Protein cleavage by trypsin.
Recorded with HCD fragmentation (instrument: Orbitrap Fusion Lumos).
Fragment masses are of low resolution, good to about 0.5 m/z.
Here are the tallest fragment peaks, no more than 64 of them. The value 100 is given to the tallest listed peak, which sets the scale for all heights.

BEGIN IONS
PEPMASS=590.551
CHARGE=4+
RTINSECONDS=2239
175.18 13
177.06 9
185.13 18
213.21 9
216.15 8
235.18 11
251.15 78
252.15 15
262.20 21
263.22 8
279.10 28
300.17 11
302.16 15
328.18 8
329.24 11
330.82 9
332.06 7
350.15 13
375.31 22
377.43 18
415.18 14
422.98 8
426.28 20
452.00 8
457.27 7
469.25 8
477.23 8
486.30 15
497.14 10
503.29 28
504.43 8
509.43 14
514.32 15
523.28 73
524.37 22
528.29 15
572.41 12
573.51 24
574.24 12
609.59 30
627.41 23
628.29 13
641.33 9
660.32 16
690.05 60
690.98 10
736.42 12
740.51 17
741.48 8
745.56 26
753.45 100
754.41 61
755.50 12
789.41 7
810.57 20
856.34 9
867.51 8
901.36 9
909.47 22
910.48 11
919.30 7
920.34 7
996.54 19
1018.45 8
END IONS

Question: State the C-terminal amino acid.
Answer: Residue: arginine (R).

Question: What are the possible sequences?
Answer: LVDWIILQC[Carboxymethyl]AEDIEHPPPGR (99%)

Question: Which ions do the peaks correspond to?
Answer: y_1 = 175.18, a_2 = 185.13, b_2 = 213.21, y_5++ = 262.20, a_3 = 300.17, b_3 = 328.18, y_3 = 329.24, y_6++ = 330.82, y_4 = 426.28, y_8++ = 452.00, a_4 = 486.30, y_9++ = 509.43, b_4 = 514.32, y_5 = 523.28, y_5 13C = 524.37, y_11++ = 609.59, b_5 = 627.41, y_6 = 660.32, y_12++ = 690.05, b_6 = 740.51, b_6 13C = 741.48, y_7 = 789.41, y_14++ = 810.57, b_15++ = 919.30

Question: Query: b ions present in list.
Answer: b2, b3, b4, b5, b6 and b15.

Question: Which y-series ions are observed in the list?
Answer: y1, y3, y4, y5, y6, y7, y8, y9, y11, y12 and y14.

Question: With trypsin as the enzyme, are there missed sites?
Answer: No site was missed.